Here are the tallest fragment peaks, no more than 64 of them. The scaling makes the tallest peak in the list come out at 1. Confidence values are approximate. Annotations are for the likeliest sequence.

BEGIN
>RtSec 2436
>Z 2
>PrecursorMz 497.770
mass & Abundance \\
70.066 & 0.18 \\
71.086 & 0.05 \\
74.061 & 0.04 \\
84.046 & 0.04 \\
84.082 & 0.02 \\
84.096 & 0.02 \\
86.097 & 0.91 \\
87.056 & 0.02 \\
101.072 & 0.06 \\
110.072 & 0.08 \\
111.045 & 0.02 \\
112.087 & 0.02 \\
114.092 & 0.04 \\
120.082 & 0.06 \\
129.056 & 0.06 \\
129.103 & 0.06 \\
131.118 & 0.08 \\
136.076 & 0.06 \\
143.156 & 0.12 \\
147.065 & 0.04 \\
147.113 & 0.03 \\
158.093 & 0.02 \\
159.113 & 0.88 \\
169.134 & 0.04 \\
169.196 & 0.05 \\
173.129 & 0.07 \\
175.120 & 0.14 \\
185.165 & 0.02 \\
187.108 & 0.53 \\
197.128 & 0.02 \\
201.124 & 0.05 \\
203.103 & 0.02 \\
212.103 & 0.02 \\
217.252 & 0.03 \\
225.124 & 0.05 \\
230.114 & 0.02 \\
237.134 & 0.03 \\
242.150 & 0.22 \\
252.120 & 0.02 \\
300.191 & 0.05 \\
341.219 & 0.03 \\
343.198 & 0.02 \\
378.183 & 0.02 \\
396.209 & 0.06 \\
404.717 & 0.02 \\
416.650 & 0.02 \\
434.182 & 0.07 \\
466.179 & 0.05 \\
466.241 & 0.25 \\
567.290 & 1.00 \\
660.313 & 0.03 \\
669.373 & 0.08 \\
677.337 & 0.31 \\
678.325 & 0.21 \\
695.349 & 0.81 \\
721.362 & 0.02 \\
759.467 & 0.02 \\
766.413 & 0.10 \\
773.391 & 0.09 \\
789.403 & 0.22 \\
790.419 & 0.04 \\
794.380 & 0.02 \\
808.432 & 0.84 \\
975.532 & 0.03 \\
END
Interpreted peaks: 175.120 (y1 +R) | 466.241 (y4 +AGY) | 567.290 (y5 +T) | 695.349 (y6 +Q) | 808.432 (y7 +I) | 404.717 (y7²⁺) | 187.108 (b2 +SV) | 300.191 (b3 +I) | 158.093 (y1-NH3) | 677.337 (y6-H2O) | 678.325 (y6-NH3) | 790.419 (y7-H2O) | 396.209 (y7-NH3²⁺) | 159.113 (a2) | 212.103 (int QT-H2O) | 230.114 (int QT) | 242.150 (int IQ) | 341.219 (int VIQ) | 343.198 (int IQT) | 74.061 (imm. T) | 84.046 (imm. Q-NH3) | 86.097 (imm. L/I) | 101.072 (imm. Q) | 112.087 (imm. R-NH3) | 136.076 (imm. Y)
Sequence: SVIQTAGYR
Reliability: 0.99
Theoretical neutral mass: 993.5243 Da | Cleavages seen: 5 of 8 | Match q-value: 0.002 | Species: Homo sapiens | Observed mass: 993.525 Da | Residues whose order the peaks leave open: S1-V2, A6-Y8

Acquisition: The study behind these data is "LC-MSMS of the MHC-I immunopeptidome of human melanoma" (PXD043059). This one is from Homo sapiens. Conditions of this sample: extract: MHC class I immunoprecipitated peptides. Digestion: none; peptides measured without protease treatment. Instrument for these spectra: orbitrap.